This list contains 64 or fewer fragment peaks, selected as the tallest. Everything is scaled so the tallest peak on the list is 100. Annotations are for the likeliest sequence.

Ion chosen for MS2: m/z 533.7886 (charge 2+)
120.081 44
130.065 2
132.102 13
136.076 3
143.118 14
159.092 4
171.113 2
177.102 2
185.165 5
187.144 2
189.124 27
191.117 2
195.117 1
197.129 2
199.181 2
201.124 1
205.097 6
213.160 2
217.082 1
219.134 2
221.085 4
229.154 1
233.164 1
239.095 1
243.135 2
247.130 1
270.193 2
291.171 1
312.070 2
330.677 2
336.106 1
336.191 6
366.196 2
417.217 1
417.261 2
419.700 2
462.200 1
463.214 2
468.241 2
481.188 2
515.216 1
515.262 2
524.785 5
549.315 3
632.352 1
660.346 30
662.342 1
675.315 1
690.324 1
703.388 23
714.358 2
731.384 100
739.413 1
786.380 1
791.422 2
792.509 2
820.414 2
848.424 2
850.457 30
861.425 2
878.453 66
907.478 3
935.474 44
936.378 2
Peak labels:
132.102 → y1
189.124 → y2
336.191 → y3
270.193 → b2
417.261 → b3
660.346 → b5
330.677 → b5^2+
731.384 → b6
366.196 → b6^2+
878.453 → b7
935.474 → b8
468.241 → b8^2+
171.113 → y2-18
515.262 → b4-17
714.358 → b6-17
861.425 → b7-17
632.352 → a5
703.388 → a6
850.457 → a7
907.478 → a8
524.785 → precursor-18^2+
177.102 → int(FG-28)
205.097 → int(FG)
462.200 → int(FDQA)
120.081 → imm(F)
Likeliest peptide: RLFDQAFGL
Confidence: 99%
Mods: none | Calculated mass: 1065.5607 Da | Matched intensity: 83% | Cleavages seen: 6 of 8 | Source protein: Heat shock protein beta-1 (HSPB1, P04792) | Organism: Homo sapiens | Order not shown by the fragments: R1-L2, D4-Q5

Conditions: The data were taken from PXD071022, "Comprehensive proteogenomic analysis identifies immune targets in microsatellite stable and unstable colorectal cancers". Biological source: Homo sapiens. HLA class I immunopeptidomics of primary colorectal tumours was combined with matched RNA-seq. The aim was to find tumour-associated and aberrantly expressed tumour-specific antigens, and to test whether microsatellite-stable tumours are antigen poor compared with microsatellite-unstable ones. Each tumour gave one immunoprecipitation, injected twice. Experimental condition: material: primary tumor tissue (large intestine); clinical group: mucinous adenocarcinoma; extract: HLA class I peptides (W6/32 immunoprecipitation). The workflow contained no protease digestion step. Instrument for these spectra: Orbitrap Ascend.